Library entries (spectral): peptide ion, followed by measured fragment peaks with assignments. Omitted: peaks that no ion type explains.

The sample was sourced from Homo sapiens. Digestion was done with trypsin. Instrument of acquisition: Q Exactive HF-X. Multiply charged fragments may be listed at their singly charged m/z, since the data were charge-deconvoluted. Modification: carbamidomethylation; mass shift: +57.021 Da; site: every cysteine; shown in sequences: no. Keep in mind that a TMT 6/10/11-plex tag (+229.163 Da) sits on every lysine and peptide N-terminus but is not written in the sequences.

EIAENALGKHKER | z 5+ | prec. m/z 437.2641
102.055 23 E immonium
110.072 8 H immonium
112.087 5 R-NH3 immonium
158.093 10 y1-NH3
175.119 36 y1
230.171 58 tag ion
359.214 100 b1
415.288 5 internal-GK
444.303 19 a2
472.298 90 b2
507.969 5 b10 3+
515.340 6 a3
543.335 56 b3
644.384 5 a4
672.378 19 b4
786.423 7 b5
798.480 10 y4
1195.732 5 y6-NH3
1212.760 54 y6
1325.844 65 y7
1396.882 52 y8
1493.900 25 y9-NH3
1510.925 92 y9
1622.949 53 y10-NH3
1639.968 40 y10
1693.977 10 y11-NH3
1711.005 7 y11
P(correct): 99%

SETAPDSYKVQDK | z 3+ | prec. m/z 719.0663
136.076 4 Y immonium
230.171 100 tag ion
289.208 4 a1
317.203 9 b1
376.277 52 y1
418.251 6 a2
446.246 17 b2
491.304 8 y2
519.299 5 a3
547.294 19 b3
590.337 8 a4
618.331 17 b4
619.364 12 y3
701.405 12 y4-NH3
830.412 21 b6
1075.691 6 y5
1325.787 39 y7
1419.749 49 b9-H2O
1537.863 22 y9
1608.906 5 y10
1664.900 3 b11
1709.951 6 y11
1779.923 18 b12
P(correct): 99%

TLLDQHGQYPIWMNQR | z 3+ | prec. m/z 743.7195
101.071 6 Q immonium
110.072 100 H immonium
136.076 8 Y immonium
158.093 3 y1-NH3
159.092 9 W immonium
175.119 14 y1
183.150 11 internal-PI-CO
186.088 6 internal-GQ
195.088 9 internal-HG
211.145 8 internal-PI
230.171 22 tag ion
243.109 3 internal-NQ
266.126 3 internal-QH
286.152 4 y2-NH3
303.178 4 y2
323.147 10 internal-QHG
331.219 14 b1
397.225 10 internal-PIW
400.195 7 y3-NH3
416.308 3 a2
417.222 5 y3
444.303 20 b2
548.262 7 y4
557.388 17 b3
672.415 80 b4
717.316 4 y5-NH3
734.342 18 y5
772.479 11 a5
800.474 51 b5
847.427 8 y6
909.538 10 a6
920.512 4 b6-NH3
927.454 5 y7-NH3
937.533 19 b6
944.480 58 y7
977.533 3 b7-NH3
994.555 31 b7
1094.618 10 a8
1104.598 3 b8-H2O
1107.544 17 y8
1122.614 20 b8
1218.578 3 y9-NH3
1235.603 5 y9
1275.598 4 y10-NH3
1285.679 5 b9
1292.624 20 y10
P(correct): 99%